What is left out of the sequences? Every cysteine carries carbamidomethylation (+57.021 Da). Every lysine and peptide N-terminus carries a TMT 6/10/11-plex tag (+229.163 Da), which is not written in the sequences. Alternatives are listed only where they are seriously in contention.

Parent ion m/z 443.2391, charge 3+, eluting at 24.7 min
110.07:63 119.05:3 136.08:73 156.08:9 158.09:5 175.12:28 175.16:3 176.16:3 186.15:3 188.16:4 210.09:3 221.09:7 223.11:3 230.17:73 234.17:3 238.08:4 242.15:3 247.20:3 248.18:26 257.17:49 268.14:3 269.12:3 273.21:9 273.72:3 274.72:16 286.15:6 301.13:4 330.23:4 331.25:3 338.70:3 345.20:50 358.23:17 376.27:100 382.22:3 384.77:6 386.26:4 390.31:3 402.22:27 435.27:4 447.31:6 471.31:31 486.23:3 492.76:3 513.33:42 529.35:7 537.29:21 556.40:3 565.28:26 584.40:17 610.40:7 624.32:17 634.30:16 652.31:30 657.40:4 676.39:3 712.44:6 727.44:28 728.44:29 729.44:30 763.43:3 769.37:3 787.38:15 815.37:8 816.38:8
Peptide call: N(deam)GYSYHK (very strong, 99%)
PTMs: deamidation on N1; Monoisotopic mass: 1326.6974 Da; Precursor mass error: -1.4 ppm; Intensity explained: 63%; Backbone bonds with an ion: 6 of 6; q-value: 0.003; From protein: Contactin-1 (Cntn1, P12960); Location: 367-373; Organism: Mus musculus; Residues the ladder does not order: none
Fragment annotation: 110.07 is imm H, 136.08 is imm Y, 230.17 is cleaved tag, 257.17 is y2²⁺, 301.13 is int(YH), 338.70 is y3²⁺, 345.20 is b1, 376.27 is y1, 382.22 is y4²⁺, 402.22 is b2, 513.33 is y2, 537.29 is a3, 565.28 is b3, 624.32 is a4, 634.30 is b4-H2O, 652.31 is b4, 676.39 is y3, 763.43 is y4, 787.38 is a5, 815.37 is b5, 816.38 is b5 13C

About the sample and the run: Species in the dataset: Homo sapiens and Mus musculus. Sample details: method: TMT isobaric labelling, high pH reversed-phase fractionation, nanoLC-MS/MS DDA; fraction: fraction 10. The proteins had been digested by trypsin. Frag. method: HCD.